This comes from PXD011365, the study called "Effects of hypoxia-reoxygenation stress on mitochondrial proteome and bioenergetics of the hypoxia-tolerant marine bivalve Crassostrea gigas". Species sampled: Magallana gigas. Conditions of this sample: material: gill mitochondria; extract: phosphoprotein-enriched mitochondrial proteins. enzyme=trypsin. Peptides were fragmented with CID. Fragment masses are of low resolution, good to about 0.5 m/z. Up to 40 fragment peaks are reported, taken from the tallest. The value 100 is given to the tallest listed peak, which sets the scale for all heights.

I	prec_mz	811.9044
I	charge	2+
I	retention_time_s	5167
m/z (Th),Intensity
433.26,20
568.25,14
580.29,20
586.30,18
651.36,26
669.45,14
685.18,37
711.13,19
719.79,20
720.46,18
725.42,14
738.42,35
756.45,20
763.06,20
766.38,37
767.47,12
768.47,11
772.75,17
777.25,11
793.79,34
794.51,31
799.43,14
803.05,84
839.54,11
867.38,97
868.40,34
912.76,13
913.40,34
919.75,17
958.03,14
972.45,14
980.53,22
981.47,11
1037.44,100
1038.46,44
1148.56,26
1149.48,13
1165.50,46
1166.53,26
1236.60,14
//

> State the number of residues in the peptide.
It contains 16 residues.

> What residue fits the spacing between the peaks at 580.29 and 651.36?
With a residue mass of 71.04, alanine (A) matches the gap of 71.07.

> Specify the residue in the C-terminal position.
Lysine, i.e. K.

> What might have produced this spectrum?
* LATTAQGITDAFNDGK (0.99)

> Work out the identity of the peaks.
y10 at 1037.44; y8 at 867.38; precursor-H2O++ at 803.05; y11 at 1165.50; y10 13C at 1038.46; y7 at 766.38; b8-H2O at 738.42; y8 13C at 868.40; y11-NH3 at 1148.56; y6 at 651.36; y11 13C at 1166.53; y9 at 980.53; y5 at 580.29; y4 at 433.26; b8 at 756.45; y14++ at 719.79; b6 at 586.30; y12 at 1236.60; b10 at 972.45; b6-H2O at 568.25; y13++ at 669.45; y11-NH3 13C at 1149.48; y7 13C at 767.47; b9-H2O at 839.54; y9 13C at 981.47

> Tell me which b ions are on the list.
b6, b8 and b10.